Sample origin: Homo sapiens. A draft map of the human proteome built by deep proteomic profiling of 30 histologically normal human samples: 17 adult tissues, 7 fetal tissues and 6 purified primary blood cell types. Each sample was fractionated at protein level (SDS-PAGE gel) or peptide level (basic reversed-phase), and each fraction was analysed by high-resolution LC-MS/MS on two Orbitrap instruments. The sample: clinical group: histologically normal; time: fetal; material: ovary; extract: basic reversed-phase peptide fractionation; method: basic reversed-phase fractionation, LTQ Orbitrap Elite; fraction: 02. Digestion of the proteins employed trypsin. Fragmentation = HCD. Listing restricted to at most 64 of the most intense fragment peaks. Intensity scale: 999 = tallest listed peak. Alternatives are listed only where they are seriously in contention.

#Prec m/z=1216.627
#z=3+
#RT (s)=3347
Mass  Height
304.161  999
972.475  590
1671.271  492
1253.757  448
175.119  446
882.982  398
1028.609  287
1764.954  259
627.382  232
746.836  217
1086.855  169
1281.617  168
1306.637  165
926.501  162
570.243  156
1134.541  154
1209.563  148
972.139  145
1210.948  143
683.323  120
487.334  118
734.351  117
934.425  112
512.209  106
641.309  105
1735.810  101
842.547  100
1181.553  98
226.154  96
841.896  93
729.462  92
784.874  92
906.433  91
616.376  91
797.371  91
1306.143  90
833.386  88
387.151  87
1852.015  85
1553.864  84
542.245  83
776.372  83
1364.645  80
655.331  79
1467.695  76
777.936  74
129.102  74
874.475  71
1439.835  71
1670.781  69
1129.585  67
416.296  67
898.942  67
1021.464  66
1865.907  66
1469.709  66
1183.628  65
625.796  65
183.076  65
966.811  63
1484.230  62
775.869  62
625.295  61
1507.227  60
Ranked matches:
1. FNGGGHINHSIFWTNLSPNGGGEPKGELLEAIKR picked at isotope +1 (confidence 90%)
PTMs: none | Chemical formula: C163H248N48O48 | From protein: Superoxide dismutase [Mn], mitochondrial (SOD2, P04179) | Species: Homo sapiens | Observed mass: 3646.859 Da (M+1 peak)
Identified fragments: {"1253.757": "y11", "175.119": "y1", "882.982": "y17++", "1028.609": "y9", "1764.954": "y17", "627.382": "y11++", "1281.617": "b12", "926.501": "y18++", "570.243": "b6", "1134.541": "b11", "683.323": "b7", "487.334": "y4", "734.351": "b13++", "934.425": "b9", "512.209": "int(PNGGGE)", "641.309": "b12++", "842.547": "y7", "226.154": "int(PK)", "841.896": "b15++", "729.462": "y6", "784.874": "b14++", "906.433": "a9", "616.376": "y5", "797.371": "b8", "833.386": "b15-NH3++", "1553.864": "y15", "542.245": "a6", "776.372": "b14-H2O++ isotope", "655.331": "a7", "1467.695": "b13", "874.475": "y17-NH3++", "1439.835": "y13", "416.296": "y3", "1021.464": "b10", "1183.628": "y22++", "775.869": "b14-H2O++", "1507.227": "b29-H2O++"}